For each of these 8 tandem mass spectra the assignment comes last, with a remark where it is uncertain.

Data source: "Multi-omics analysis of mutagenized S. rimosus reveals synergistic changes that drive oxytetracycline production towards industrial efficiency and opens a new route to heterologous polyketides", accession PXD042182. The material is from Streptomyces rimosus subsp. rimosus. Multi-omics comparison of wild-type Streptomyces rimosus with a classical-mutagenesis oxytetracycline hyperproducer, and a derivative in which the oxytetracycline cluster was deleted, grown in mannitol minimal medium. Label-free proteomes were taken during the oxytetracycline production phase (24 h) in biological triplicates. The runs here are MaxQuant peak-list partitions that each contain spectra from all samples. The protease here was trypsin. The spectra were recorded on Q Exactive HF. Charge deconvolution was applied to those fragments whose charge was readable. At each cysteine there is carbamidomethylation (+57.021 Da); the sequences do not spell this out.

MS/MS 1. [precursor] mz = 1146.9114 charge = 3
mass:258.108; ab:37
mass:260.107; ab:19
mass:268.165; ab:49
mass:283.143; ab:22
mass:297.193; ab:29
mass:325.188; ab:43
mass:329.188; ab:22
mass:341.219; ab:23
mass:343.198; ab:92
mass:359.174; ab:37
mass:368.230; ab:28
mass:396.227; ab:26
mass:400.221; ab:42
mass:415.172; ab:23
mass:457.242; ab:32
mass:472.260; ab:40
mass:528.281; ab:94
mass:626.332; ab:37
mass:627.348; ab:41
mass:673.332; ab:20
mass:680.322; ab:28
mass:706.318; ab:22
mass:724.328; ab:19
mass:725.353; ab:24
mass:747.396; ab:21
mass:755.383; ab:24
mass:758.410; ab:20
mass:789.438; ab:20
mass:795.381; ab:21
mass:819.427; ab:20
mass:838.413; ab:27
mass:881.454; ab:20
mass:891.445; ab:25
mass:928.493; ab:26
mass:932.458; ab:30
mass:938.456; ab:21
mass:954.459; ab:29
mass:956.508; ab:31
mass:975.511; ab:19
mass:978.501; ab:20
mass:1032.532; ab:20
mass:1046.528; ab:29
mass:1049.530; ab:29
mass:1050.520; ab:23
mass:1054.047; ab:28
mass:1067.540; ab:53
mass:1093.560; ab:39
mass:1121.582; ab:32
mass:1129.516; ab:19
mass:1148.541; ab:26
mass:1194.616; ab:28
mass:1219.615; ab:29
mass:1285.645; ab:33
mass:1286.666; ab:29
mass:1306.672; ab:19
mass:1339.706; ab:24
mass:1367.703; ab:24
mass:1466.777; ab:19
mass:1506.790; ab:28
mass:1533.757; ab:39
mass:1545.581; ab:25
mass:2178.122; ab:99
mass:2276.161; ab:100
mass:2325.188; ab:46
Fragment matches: {"343.198": "y3 +PLN", "400.221": "y4 +G", "457.242": "y5 +G", "528.281": "y6 +A", "627.348": "y7 +V", "954.459": "b10", "1067.540": "b11 +I", "1285.645": "b13 +AF", "1533.757": "b15 +FT", "325.188": "y3-H2O", "680.322": "b7-H2O", "1049.530": "b11-H2O", "1050.520": "b11-NH3", "258.108": "internal-GEA", "268.165": "internal-GPL", "283.143": "internal-AGGP", "341.219": "internal-QVL"}
Peptide candidates:
- VGTPDDIANAIAFFTGEAAGFVSGQVLYVAGGPLN (confidence 0.90)
Formula: C157H236N38O49; Share of listed intensity explained: 34%; Source protein: Short-chain reductase protein NovJ (novJ, A0ABY3ZBP2); Species: Streptomyces rimosus

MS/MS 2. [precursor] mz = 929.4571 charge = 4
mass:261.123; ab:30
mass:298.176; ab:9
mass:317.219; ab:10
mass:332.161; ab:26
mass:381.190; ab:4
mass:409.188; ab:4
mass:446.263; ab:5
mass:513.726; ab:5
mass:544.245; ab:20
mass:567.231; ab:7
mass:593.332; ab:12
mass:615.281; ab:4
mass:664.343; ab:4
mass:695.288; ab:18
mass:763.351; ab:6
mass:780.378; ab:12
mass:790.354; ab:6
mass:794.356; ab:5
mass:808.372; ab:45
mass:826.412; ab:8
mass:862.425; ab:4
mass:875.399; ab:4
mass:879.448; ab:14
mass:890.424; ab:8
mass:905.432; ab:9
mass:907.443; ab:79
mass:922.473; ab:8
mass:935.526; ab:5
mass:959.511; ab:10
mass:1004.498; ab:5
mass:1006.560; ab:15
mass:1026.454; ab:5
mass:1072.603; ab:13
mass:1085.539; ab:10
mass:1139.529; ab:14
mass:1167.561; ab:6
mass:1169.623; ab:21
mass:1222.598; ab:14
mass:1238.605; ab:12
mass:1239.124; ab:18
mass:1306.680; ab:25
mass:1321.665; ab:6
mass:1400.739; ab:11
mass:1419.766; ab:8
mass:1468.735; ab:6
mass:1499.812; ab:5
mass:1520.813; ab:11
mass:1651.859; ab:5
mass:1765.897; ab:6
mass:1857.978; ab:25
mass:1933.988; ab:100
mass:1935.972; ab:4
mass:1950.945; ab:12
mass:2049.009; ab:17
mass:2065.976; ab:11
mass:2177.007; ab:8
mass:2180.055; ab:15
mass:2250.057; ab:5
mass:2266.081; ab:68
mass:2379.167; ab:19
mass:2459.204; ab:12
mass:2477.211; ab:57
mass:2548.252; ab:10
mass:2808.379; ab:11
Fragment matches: {"317.219": "y3 +GLK", "446.263": "y4 +E", "593.332": "y5 +F", "935.526": "y8 +QTI", "1006.560": "y9 +A", "1169.623": "y10 +Y", "1306.680": "y11 +H", "1419.766": "y12 +L", "1520.813": "y13 +T", "1651.859": "y14 +M", "1765.897": "y15 +N", "1933.988": "y17 +PA", "2049.009": "y18 +D", "2180.055": "y19 +M", "2477.211": "y22 +PLS", "1239.124": "y22++", "826.412": "y22+++", "2548.252": "y23 +A", "2808.379": "y25 +PY", "567.231": "b5", "695.288": "b6 +Q", "808.372": "b7 +L", "907.443": "b8 +V", "1004.498": "b9 +P", "1167.561": "b10 +Y", "1238.605": "b11 +A", "2250.057": "y20-NH3", "2459.204": "y22-H2O", "890.424": "b8-NH3", "2177.007": "b20-H2O", "1139.529": "b21-H2O++", "780.378": "a7", "879.448": "a8", "261.123": "internal-PY", "298.176": "internal-PLS", "332.161": "internal-PYA", "544.245": "internal-PLSMD"}
Peptide candidates:
- GWHDAQLVPYAPLSMDPANMTLHYAQTIFEGLK (confidence 0.99)
Formula: C170H252N42O48S2; Share of listed intensity explained: 71%; Source protein: Branched-chain-amino-acid aminotransferase (ilvE, A0ABY3YZ66); Species: Streptomyces rimosus

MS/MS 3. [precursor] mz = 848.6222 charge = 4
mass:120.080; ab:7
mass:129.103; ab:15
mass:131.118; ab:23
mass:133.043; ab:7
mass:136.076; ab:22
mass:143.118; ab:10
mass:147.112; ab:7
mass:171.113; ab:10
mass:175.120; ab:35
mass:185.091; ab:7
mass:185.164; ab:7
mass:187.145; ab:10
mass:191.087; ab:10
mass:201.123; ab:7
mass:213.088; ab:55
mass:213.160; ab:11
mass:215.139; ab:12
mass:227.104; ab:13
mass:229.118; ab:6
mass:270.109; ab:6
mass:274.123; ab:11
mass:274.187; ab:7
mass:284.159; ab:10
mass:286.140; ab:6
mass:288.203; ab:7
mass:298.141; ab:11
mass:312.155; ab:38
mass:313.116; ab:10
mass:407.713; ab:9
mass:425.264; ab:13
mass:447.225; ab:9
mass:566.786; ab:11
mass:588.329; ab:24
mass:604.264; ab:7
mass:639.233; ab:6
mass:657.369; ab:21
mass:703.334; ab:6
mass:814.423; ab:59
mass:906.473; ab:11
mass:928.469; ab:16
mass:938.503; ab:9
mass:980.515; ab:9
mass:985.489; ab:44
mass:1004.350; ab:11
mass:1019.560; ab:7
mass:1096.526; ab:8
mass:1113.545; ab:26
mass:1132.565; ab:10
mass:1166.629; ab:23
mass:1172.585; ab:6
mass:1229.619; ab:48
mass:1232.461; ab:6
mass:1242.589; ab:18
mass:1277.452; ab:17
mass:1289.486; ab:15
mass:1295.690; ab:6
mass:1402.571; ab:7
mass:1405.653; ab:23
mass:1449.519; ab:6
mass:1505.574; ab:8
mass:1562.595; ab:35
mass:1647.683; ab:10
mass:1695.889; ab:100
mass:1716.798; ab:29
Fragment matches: {"175.120": "y1 +R", "288.203": "y2 +L", "425.264": "y3 +H", "588.329": "y4 +Y", "814.423": "y6 +PE", "407.713": "y6++", "928.469": "y7 +N", "985.489": "y8 +G", "1113.545": "y9 +Q", "1242.589": "y10 +E", "1405.653": "y11 +Y", "703.334": "y11++", "1716.798": "y14 +PDV", "274.123": "b2 +LC", "1277.452": "b10", "639.233": "b10++", "1505.574": "b12 +LD", "1562.595": "b13 +G", "1402.571": "b24++", "1096.526": "y9-NH3", "143.118": "internal-GI-CO", "171.113": "internal-GI", "185.091": "internal-PD-CO", "201.123": "internal-DL-CO", "213.088": "internal-PD", "227.104": "internal-PE", "229.118": "internal-DL", "286.140": "internal-LDG", "312.155": "internal-PDV", "604.264": "internal-PDVYE", "133.043": "C(cam) immonium", "136.076": "Y immonium"}
Peptide candidates:
- LCDEEDRDEDLDGIPDVYEQGNPEYHLR (confidence 0.99)
Formula: C142H211N39O56S; Share of listed intensity explained: 56%; Source protein: Na(+)/H(+) antiporter NhaA (nhaA, A0ABY3Z116); Species: Streptomyces rimosus

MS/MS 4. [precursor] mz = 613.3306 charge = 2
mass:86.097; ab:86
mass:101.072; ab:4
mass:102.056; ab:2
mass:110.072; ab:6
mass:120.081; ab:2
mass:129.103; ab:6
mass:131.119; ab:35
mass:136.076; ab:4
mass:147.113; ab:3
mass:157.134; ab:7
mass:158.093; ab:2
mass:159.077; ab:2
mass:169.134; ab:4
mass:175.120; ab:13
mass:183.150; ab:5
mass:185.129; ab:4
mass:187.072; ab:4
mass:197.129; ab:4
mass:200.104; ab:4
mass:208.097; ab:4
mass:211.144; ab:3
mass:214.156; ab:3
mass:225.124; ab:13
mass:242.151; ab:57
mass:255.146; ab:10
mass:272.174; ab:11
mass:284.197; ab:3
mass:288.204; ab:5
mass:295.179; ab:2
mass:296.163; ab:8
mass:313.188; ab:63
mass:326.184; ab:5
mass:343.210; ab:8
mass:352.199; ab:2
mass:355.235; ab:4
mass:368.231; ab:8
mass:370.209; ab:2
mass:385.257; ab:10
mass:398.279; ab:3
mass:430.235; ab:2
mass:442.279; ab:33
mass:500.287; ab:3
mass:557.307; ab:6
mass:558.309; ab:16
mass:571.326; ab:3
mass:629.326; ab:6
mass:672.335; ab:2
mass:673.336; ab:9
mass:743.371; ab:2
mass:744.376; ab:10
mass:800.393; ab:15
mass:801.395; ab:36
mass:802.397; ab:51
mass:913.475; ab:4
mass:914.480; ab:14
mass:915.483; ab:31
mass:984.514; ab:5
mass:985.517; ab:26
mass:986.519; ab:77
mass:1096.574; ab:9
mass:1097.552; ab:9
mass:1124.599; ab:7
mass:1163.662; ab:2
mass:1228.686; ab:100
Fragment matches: {"175.120": "y1 +R", "272.174": "y2 +P", "343.210": "y3 +A", "442.279": "y4 +V", "557.307": "y5 +D", "672.335": "y6 +D", "743.371": "y7 +A", "800.393": "y8 +G", "913.475": "y9 +I", "984.514": "y10 +A", "242.151": "b2 +LQ", "313.188": "b3 +A", "158.093": "y1-NH3", "255.146": "y2-NH3", "326.184": "y3-NH3", "225.124": "b2-NH3", "295.179": "b3-H2O", "296.163": "b3-NH3", "214.156": "a2", "370.209": "internal-QAIG", "86.097": "L/I immonium", "101.072": "Q immonium"}
Peptide candidates:
- LQAIGADDVAPR (confidence 0.99)
Formula: C52H88N16O18; Share of listed intensity explained: 39%; Source protein: DNA-directed RNA polymerase subunit beta (rpoB, A0ABY3Z409); Species: Streptomyces rimosus

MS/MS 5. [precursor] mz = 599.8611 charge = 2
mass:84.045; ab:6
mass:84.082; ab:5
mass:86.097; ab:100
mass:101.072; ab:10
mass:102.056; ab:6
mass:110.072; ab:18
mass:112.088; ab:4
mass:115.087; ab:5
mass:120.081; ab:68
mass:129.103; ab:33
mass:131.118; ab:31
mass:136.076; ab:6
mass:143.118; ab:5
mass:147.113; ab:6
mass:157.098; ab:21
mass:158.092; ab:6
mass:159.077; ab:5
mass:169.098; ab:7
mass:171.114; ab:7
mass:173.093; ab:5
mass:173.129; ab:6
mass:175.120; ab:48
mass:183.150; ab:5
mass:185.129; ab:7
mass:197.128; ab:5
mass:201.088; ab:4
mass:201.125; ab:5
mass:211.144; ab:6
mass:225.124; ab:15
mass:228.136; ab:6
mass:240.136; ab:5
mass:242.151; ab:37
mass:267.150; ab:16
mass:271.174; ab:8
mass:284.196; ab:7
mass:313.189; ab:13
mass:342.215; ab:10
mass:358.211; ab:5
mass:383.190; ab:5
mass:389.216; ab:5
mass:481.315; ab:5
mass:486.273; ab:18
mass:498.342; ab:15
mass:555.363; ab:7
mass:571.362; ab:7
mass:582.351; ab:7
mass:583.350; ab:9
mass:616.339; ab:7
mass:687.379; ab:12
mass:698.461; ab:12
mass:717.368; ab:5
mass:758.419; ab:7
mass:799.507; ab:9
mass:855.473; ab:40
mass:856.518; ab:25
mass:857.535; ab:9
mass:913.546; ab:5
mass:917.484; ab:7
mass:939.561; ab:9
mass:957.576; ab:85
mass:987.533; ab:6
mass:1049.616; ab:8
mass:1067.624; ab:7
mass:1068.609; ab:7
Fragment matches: {"175.120": "y1 +R", "498.342": "y4 +PLI", "698.461": "y6 +VT", "799.507": "y7 +T", "957.576": "y9 +TG", "242.151": "b2 +LQ", "158.092": "y1-NH3", "481.315": "y4-NH3", "939.561": "y9-H2O", "1067.624": "y10-H2O", "1068.609": "y10-NH3", "225.124": "b2-NH3", "383.190": "b4-NH3", "159.077": "internal-TG", "173.129": "internal-TV-CO", "183.150": "internal-PL-CO", "201.125": "internal-TV", "211.144": "internal-PL", "84.045": "Q-NH3 immonium", "86.097": "L/I immonium", "101.072": "Q immonium", "112.088": "R-NH3 immonium"}
Peptide candidates:
- LQTGTVTPLIR (confidence 0.99)
Formula: C53H95N15O16; Share of listed intensity explained: 46%; Source protein: histidine kinase (kdpD2, A0ABY3YWL3); Species: Streptomyces rimosus

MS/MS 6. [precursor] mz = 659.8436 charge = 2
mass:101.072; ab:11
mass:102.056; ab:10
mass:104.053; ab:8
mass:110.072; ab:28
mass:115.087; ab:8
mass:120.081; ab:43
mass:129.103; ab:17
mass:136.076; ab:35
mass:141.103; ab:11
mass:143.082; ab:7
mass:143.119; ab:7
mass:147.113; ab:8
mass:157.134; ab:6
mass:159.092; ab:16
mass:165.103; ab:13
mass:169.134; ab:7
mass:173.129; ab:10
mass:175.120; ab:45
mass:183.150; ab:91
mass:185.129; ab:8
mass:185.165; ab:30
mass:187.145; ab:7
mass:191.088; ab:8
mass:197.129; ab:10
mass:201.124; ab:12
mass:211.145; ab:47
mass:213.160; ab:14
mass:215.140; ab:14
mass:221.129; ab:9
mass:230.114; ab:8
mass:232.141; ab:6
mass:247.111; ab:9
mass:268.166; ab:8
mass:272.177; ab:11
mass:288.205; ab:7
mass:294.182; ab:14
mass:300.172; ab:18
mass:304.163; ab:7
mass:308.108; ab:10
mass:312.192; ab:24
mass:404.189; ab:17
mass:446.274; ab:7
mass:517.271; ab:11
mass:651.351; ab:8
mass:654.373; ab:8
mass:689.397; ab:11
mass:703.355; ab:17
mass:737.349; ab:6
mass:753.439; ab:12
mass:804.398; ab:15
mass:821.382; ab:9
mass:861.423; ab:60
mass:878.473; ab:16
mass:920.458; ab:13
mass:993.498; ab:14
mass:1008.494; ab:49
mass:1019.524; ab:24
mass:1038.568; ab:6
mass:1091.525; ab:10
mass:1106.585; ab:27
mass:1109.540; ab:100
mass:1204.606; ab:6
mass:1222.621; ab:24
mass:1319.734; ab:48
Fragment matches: {"175.120": "y1 +R", "288.205": "y2 +L", "446.274": "y4 +SA", "821.382": "y7 +MDE", "920.458": "y8 +V", "1019.524": "y9 +V", "300.172": "b2 +LW", "272.177": "a2", "102.056": "E immonium", "104.053": "M immonium", "159.092": "W immonium"}
Peptide candidates:
- LWVVMDESALR (confidence 0.90)
Formula: C59H95N15O17S; Share of listed intensity explained: 14%; Source protein: Helix-turn-helix domain protein (SRIMR7_23130, A0ABY3Z6C7); Species: Streptomyces rimosus

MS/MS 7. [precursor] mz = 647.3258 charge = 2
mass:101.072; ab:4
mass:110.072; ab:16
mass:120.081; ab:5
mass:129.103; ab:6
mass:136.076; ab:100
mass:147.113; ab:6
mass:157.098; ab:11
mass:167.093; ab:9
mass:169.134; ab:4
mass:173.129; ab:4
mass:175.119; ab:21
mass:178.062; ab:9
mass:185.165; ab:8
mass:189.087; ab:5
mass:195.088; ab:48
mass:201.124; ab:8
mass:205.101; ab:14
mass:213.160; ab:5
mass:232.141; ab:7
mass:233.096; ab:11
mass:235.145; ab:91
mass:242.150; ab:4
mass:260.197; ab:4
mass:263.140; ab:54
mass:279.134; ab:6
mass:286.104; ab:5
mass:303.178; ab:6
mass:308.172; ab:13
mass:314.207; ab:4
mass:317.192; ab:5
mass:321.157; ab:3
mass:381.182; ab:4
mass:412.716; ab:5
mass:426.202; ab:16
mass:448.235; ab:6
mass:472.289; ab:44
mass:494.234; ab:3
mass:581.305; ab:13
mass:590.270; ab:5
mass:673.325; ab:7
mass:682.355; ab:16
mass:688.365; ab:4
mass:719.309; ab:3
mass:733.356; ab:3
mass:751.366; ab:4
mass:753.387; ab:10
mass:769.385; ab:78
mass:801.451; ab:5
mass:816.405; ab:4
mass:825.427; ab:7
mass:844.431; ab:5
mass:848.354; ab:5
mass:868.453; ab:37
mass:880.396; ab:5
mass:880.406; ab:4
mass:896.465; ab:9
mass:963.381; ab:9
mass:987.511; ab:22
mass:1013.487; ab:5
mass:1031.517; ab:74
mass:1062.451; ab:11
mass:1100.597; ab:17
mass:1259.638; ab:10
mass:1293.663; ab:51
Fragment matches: {"175.119": "y1 +R", "581.305": "y5", "682.355": "y6 +T", "769.385": "y7 +S", "868.453": "y8 +V", "1031.517": "y9 +Y", "263.140": "b2 +YV", "426.202": "b3 +Y", "321.157": "y2-NH3", "235.145": "a2", "189.087": "internal-ST", "136.076": "Y immonium"}
Peptide candidates:
- YVYVSTGSVYR (confidence 0.99)
Formula: C60H88N14O18; Share of listed intensity explained: 51%; Source protein: NAD dependent epimerase/dehydratase family protein (SRIMR7_17035, A0ABY3Z1M9); Species: Streptomyces rimosus

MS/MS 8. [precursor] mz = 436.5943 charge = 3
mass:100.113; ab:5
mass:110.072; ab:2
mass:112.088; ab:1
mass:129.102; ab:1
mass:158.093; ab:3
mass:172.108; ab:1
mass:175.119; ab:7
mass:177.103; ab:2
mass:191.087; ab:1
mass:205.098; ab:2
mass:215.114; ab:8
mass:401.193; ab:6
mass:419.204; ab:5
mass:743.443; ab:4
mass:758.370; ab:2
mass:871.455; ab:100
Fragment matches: {"175.119": "y1 +R", "158.093": "y1-NH3", "215.114": "y2-NH3", "112.088": "R-NH3 immonium"}
Peptide candidates:
- KPTPELITVPGR (confidence 0.60)